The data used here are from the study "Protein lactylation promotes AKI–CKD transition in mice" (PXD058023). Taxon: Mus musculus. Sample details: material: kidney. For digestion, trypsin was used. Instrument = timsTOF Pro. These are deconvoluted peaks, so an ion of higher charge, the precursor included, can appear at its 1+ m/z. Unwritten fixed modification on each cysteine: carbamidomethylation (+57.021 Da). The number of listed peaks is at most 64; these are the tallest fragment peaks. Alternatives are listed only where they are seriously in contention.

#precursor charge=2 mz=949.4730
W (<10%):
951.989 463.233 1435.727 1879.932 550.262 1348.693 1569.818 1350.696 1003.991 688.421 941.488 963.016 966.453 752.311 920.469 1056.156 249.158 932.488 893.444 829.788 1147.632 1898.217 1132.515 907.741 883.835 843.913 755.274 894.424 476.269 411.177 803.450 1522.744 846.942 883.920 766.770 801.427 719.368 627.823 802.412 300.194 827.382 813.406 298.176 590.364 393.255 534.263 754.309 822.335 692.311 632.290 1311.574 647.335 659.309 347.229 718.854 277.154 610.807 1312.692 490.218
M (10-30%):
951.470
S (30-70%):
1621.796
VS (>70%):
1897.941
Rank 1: IYWSDSK(hib)EDVIESIK, 90%
Chemical formula: C86H132N18O30; Mass error: -2.2 ppm; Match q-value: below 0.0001; Protein match: Low-density lipoprotein receptor-related protein 2 (Lrp2, A2ARV4); Location: 4246-4260; Precursor neutral mass: 1896.931 Da; Order not shown by the fragments: I1-Y2, D5-S6, V10-I11, S13-K15
Assignments: prec = 1897.941, y13 = 1621.796, b3 = 463.233, y12 = 1435.727, b4 = 550.262, y11 = 1348.693, y6 = 688.421, b7 = 966.453, b6 = 752.311, a2 = 249.158, y8 = 932.488, y4 = 476.269, y7 = 803.450, y14-H2O 2+ = 883.920, y3 = 347.229, b2 = 277.154